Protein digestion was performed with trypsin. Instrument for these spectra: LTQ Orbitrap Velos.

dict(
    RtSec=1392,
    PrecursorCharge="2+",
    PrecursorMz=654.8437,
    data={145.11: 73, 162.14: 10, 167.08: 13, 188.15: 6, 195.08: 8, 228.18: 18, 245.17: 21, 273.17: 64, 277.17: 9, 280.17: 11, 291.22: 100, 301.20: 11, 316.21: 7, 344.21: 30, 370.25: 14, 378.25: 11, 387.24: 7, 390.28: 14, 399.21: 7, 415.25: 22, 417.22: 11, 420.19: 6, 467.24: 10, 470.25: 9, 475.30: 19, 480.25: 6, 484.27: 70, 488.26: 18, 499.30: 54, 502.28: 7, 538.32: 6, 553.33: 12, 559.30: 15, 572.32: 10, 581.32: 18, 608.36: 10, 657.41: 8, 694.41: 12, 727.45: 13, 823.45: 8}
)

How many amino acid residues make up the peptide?
It contains 9 residues.

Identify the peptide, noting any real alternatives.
{"[+144.1021]-QAAS[+79.9663]PLEPK[+144.1021]": "99%"}

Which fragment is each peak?
145.11 cleaved tag, 245.17 a1, 273.17 b1, 291.22 y1, 316.21 a2, 344.21 b2, 415.25 b3, 484.27 b4-98, 499.30 y3-18, 581.32 b5-98, 694.41 b6-98, 727.45 y5, 823.45 b7-98

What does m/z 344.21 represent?
Peak at m/z 344.21, assigned b2: the first 2 residues (QA), charge 1+.

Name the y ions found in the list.
y1 and y5.